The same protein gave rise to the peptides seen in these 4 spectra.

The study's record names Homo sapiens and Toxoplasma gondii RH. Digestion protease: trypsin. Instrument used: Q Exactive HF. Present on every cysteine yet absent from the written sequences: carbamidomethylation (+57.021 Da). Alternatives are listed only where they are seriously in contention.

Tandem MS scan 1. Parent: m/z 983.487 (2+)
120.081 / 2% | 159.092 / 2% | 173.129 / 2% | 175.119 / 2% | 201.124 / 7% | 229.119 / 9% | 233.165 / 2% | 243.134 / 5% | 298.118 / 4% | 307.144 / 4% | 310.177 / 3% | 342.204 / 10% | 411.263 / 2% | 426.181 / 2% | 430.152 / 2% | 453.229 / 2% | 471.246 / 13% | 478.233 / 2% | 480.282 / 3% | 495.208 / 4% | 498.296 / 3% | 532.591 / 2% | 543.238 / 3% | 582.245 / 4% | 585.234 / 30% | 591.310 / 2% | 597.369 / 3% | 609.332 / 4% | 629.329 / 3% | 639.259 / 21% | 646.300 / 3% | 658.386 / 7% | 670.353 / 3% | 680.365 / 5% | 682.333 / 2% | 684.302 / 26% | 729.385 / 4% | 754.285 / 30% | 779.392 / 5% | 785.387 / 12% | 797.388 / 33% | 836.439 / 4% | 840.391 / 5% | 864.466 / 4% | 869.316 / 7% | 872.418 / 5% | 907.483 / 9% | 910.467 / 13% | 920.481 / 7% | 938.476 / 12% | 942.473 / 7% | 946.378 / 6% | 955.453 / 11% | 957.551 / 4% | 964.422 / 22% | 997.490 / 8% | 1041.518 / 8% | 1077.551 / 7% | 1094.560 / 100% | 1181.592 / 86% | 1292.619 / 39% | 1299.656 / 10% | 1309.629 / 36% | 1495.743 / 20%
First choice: DIIEWQSPSILVCDYK
Confidence: very strong, 99%
Labelled peaks:
- 159.092: imm(W)
- 201.124: a2
- 229.119: b2
- 243.134: int. IE
- 310.177: y2
- 342.204: b3
- 411.263: int. PSIL
- 453.229: b4-H2O
- 471.246: b4
- 585.234: y4
- 684.302: y5
- 785.387: b6
- 797.388: y6
- 872.418: b7
- 910.467: y7
- 1094.560: y9
- 1181.592: y10
- 1292.619: y11-NH3
- 1495.743: y12

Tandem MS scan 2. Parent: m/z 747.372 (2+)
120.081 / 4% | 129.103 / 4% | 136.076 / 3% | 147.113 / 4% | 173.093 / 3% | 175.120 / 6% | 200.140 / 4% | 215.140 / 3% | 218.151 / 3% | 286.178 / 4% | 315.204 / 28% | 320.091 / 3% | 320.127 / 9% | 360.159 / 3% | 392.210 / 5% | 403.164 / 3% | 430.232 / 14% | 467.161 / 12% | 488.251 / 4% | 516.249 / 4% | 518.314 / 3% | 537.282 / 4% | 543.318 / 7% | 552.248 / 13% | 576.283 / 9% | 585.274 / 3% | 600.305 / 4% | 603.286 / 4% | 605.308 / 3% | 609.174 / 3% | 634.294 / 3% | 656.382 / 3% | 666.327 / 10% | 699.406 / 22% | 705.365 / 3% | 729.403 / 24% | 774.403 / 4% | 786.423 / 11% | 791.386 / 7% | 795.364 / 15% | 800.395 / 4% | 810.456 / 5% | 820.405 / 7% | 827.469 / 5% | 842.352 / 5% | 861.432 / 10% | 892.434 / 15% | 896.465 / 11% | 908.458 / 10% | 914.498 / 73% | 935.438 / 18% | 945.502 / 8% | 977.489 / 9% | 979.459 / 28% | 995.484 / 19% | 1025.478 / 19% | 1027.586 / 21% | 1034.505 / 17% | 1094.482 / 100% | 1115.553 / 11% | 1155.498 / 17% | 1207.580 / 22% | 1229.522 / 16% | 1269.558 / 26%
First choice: FGDM(ox)ISQGVIDPAK
Confidence: very strong, 99%
Labelled peaks:
- 120.081: imm(F)
- 129.103: y1-H2O
- 147.113: y1
- 200.140: y2-H2O
- 218.151: y2
- 315.204: y3
- 320.091: int. GDM(ox)
- 320.127: b3
- 403.164: b4-CH4SO
- 430.232: y4
- 467.161: b4
- 516.249: b5-CH4SO
- 543.318: y5
- 699.406: y7
- 827.469: y8
- 914.498: y9
- 1027.586: y10

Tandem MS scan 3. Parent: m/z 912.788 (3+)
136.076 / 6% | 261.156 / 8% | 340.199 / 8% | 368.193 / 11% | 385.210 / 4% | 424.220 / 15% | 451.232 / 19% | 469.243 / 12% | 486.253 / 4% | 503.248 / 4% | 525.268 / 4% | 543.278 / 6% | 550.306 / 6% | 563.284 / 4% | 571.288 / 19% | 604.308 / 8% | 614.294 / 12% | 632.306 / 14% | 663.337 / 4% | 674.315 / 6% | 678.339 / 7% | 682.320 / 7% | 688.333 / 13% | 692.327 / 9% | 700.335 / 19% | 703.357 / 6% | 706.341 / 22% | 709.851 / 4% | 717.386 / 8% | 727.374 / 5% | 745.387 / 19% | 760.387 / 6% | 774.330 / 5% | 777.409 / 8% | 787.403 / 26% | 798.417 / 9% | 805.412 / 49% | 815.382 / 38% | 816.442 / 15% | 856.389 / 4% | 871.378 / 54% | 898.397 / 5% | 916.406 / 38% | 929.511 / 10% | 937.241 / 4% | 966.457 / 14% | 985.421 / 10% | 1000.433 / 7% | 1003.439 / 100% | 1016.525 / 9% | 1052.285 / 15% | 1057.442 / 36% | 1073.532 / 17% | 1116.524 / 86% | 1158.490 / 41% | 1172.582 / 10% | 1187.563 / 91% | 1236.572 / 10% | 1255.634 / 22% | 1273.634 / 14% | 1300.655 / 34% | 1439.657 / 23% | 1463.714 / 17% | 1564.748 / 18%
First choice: AALETGYVPGGGVTYLALSTDEFYNK
Confidence: very strong, 99%
Labelled peaks:
- 136.076: imm(Y)
- 261.156: y2
- 368.193: int. PGGGV
- 385.210: b4
- 424.220: y3
- 469.243: int. PGGGVT
- 486.253: b5
- 525.268: b6-H2O
- 543.278: b6
- 571.288: y4
- 682.320: y5-H2O
- 688.333: b7-H2O
- 700.335: y5
- 706.341: b7
- 787.403: b8-H2O
- 805.412: b8
- 898.397: y7-H2O
- 916.406: y7
- 985.421: y8-H2O
- 1003.439: y8
- 1073.532: b12
- 1116.524: y9
- 1172.582: b13
- 1187.563: y10
- 1255.634: b14-H2O
- 1273.634: b14
- 1300.655: y11
- 1463.714: y12
- 1564.748: y13

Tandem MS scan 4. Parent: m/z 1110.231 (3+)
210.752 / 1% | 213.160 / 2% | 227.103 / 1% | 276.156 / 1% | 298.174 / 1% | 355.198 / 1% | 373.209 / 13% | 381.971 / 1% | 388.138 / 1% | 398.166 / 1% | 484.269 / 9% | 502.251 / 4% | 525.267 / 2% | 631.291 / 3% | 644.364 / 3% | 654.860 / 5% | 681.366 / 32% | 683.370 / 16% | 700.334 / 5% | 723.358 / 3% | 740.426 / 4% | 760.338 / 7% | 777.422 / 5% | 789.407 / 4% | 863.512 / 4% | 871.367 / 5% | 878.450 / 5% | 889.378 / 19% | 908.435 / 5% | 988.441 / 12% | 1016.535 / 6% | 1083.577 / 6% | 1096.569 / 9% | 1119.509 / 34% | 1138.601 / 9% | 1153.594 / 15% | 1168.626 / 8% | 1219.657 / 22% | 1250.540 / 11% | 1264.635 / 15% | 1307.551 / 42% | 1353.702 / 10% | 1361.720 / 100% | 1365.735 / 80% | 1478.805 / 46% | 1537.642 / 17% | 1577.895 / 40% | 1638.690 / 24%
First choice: VIISAIEHSTSVAGLVLTTEGMMVEEEEPEK
Confidence: very strong, 99%
Labelled peaks:
- 213.160: b2
- 227.103: int. EP
- 276.156: y2
- 355.198: y3-H2O
- 373.209: y3
- 388.138: int. EEE
- 502.251: y4
- 631.291: y5
- 654.860: b13^2
- 683.370: b14^2
- 760.338: y6
- 863.512: b8
- 871.367: y7-H2O
- 889.378: y7
- 988.441: y8
- 1096.569: b22-H2O^2
- 1138.601: b11
- 1219.657: b12-H2O
- 1250.540: y10
- 1307.551: y11
- 1365.735: b14
- 1478.805: b15
- 1537.642: y13
- 1577.895: b16
- 1638.690: y14

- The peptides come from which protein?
  Putative chaperonin cpn60 (BN1205_090700, B6KFE8, Toxoplasma gondii).

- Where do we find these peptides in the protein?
  DIIEWQSPSILVCDYK (304-319), AALETGYVPGGGVTYLALSTDEFYNK (498-523), FGDMISQGVIDPAK (612-625), VIISAIEHSTSVAGLVLTTEGMMVEEEEPEK (626-656).

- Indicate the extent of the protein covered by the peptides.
  13% coverage, from 87 of 667 residues.